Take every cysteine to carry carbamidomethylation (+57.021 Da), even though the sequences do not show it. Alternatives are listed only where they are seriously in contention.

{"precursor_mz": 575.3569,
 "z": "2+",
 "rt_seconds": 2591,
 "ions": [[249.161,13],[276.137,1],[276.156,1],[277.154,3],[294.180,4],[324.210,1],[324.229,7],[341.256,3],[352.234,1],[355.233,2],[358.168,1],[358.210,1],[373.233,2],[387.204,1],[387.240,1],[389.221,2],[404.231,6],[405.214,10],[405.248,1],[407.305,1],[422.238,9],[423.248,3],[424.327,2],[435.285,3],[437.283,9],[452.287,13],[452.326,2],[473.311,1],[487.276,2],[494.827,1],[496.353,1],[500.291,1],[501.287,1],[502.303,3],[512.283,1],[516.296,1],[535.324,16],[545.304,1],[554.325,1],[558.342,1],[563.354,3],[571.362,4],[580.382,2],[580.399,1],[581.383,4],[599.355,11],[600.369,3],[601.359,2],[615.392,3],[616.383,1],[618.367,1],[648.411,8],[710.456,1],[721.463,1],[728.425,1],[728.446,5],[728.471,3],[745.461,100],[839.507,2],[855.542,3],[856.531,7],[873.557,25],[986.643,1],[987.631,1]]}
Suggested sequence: YLKPIIQFK
Certainty: low
Competing matches: YLKPLIQFK, low
Neutral mass: 1148.699 Da
Peaks accounted for (best match):
ion	m/z
a2	249.161
b2	277.154
y2	294.180
int PII	324.229
int IIQ	355.233
y6^2+	373.233
b3-H2O	387.240
int IQF	389.221
y3-H2O	404.231
y3-NH3	405.214
b3	405.248
y3	422.238
y7^2+	437.283
int PIIQ	452.287
int LKPI	452.326
b4	502.303
y4	535.324
int PIIQF	599.355
b5	615.392
y5	648.411
b6-H2O	710.456
y6-NH3	728.425
b6	728.471
y6	745.461
b7-NH3	839.507
b7	856.531
y7	873.557
y8	986.643

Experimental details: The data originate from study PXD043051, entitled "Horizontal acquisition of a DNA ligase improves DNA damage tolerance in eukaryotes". The sample was prepared from Adineta vaga. Proteins were proteolysed with trypsin. MS used: timsTOF Pro.